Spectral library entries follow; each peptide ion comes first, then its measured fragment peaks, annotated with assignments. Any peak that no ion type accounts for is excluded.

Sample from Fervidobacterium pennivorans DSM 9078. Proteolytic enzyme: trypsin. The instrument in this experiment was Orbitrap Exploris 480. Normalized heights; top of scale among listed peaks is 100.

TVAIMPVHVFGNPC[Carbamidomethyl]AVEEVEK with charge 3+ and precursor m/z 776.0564
	120.081 [13] [imm. F]
	129.102 [19] [y1-H2O]
	130.086 [5] [y1-NH3]
	147.113 [11] [y1]
	157.133 [9] [internal-AI-CO]
	173.128 [100] [a2]
	185.128 [8] [internal-AI]
	201.123 [47] [b2]
	229.119 [3] [internal-VE]
	237.134 [5] [internal-VH]
	258.145 [5] [y2-H2O]
	259.091 [5] [internal-EE]
	272.163 [28] [b3]
	276.156 [5] [y2]
	334.187 [7] [internal-PVH]
	375.226 [4] [y3]
	385.245 [4] [b4]
	433.256 [5] [internal-PVHV]
	465.230 [3] [internal-MPVH]
	504.267 [5] [y4]
	530.752 [7] [y9 2+]
	633.307 [9] [y5]
	732.377 [6] [y6]
	803.413 [8] [y7]
	807.881 [7] [y14 2+]
	905.947 [10] [y16 2+]
	963.443 [5] [y8]
	971.465 [8] [y17 2+]
	1060.498 [17] [y9]
	1063.528 [10] [y19 2+]
	1174.545 [5] [y10]
	1231.558 [8] [y11]
	1266.664 [3] [b12]
	1378.630 [17] [y12]
	1477.698 [8] [y13]
	1614.759 [4] [y14]
ID confidence: 0.99

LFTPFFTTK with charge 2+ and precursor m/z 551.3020
	120.081 [100] [imm. F]
	129.102 [20] [y1-H2O]
	130.086 [8] [y1-NH3]
	147.113 [15] [y1]
	171.112 [9] [internal-TP-CO]
	181.097 [6] [internal-TP-H2O]
	199.107 [4] [internal-TP]
	217.133 [8] [internal-PF-CO]
	221.129 [4] [internal-FT-CO]
	233.164 [98] [a2]
	245.128 [15] [internal-PF]
	248.160 [9] [y2]
	249.124 [11] [internal-FT]
	261.159 [48] [b2]
	328.166 [5] [internal-FTP-H2O]
	346.176 [8] [internal-FTP]
	349.207 [18] [y3]
	362.204 [7] [b3]
	370.702 [21] [y6 2+]
	392.197 [9] [internal-PFF]
	412.220 [9] [y7-H2O 2+]
	421.225 [4] [y7 2+]
	478.266 [4] [y4-H2O]
	485.755 [10] [y8-H2O 2+]
	493.242 [11] [internal-FTPF]
	496.276 [22] [y4]
	594.289 [5] [internal-PFFTT]
	643.343 [18] [y5]
	722.388 [5] [y6-H2O]
	740.395 [59] [y6]
	823.438 [8] [y7-H2O]
	841.443 [44] [y7]
	970.497 [7] [y8-H2O]
	988.510 [9] [y8]
ID confidence: 0.99

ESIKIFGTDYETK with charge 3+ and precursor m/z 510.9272
	120.081 [99] [imm. F]
	129.102 [100] [y1-H2O]
	130.086 [11] [y1-NH3]
	136.076 [38] [imm. Y]
	147.113 [18] [y1]
	189.087 [6] [a2]
	199.071 [5] [b2-H2O]
	217.082 [6] [b2]
	230.150 [6] [y2-H2O]
	242.186 [8] [internal-IK]
	248.160 [33] [y2]
	251.102 [8] [internal-DY-CO]
	279.097 [4] [internal-DY]
	293.113 [5] [internal-YE]
	359.192 [13] [y3-H2O]
	377.202 [8] [y3]
	398.179 [5] [y7-H2O 2+]
	440.249 [8] [b4-H2O]
	540.266 [22] [y4]
	553.334 [35] [b5-H2O]
	655.291 [24] [y5]
	700.404 [6] [b6-H2O]
	718.409 [4] [b6]
	756.338 [7] [y6]
	795.350 [10] [y7-H2O]
	813.360 [19] [y7]
	942.423 [6] [y8-H2O]
	960.430 [10] [y8]
	1055.510 [3] [y9-H2O]
	1056.513 [3] [y9-H2O isotope]
	1073.510 [5] [y9]
ID confidence: 0.99

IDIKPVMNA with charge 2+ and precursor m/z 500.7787
	187.071 [78] [y2-NH3]
	201.123 [100] [a2]
	204.098 [73] [y2]
	229.118 [99] [b2]
	328.167 [44] [internal-PVM]
	335.137 [25] [y3]
	342.204 [18] [b3]
	442.212 [25] [internal-PVMN]
	456.266 [23] [internal-KPVM]
	514.232 [44] [y5-NH3]
	531.258 [82] [y5]
	642.326 [24] [y6-NH3]
	659.352 [31] [y6]
	666.423 [43] [b6]
	772.438 [24] [y7]
	797.465 [29] [b7]
	887.462 [34] [y8]
ID confidence: 0.99

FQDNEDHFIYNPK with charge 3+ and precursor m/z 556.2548
	120.081 [100] [imm. F]
	129.102 [19] [y1-H2O]
	130.086 [2] [y1-NH3]
	136.075 [5] [imm. Y]
	147.113 [4] [y1]
	226.154 [3] [y2-H2O]
	244.165 [10] [y2]
	276.132 [2] [b2]
	358.210 [3] [y3]
	521.272 [2] [y4]
	634.355 [2] [y5]
	696.313 [2] [y11 2+]
	696.814 [2] [y11 2+ isotope]
	781.422 [3] [y6]
	869.308 [2] [b7-NH3]
ID confidence: 0.99